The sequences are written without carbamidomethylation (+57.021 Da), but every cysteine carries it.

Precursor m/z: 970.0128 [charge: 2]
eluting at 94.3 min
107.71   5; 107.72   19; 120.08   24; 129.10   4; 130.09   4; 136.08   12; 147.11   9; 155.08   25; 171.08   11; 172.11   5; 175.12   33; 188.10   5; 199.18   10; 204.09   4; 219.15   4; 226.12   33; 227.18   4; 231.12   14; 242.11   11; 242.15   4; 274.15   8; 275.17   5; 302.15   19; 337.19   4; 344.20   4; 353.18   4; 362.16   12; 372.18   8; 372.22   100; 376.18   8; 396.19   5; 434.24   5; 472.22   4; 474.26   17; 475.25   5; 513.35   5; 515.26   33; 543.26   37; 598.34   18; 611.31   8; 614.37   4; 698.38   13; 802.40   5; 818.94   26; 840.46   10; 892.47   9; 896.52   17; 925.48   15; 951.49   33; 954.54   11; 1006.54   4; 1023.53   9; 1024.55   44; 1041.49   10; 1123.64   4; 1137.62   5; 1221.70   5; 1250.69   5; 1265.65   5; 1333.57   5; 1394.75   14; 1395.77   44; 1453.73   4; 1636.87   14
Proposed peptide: LLEGM[+15.9949]ELIVSQVHPETK
Confidence: 99%
Alternatives: none in contention
Mods: oxidation on M5 | Elemental formula: C85H143N21O28S | Monoisotopic mass: 1938.0132 Da | Precursor error: -1.1 ppm | Share of listed intensity explained: 16% | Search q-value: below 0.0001 | Species: Homo sapiens
Fragment annotation: {"129.10": "y1-H2O", "130.09": "y1-NH3", "147.11": "y1", "199.18": "a2", "227.18": "b2", "474.26": "y4", "611.31": "y5", "802.40": "b7", "925.48": "y8", "1006.54": "y9-H2O", "1024.55": "y9", "1137.62": "y10", "1250.69": "y11"}

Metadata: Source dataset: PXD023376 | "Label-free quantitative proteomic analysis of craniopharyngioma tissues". The material is from Homo sapiens. Experimental condition: material: tumor tissue; clinical group: adamantinomatous craniopharyngioma. Enzyme used for proteolysis: trypsin. Instrument used: Q Exactive Plus. Fragmentation used: HCD.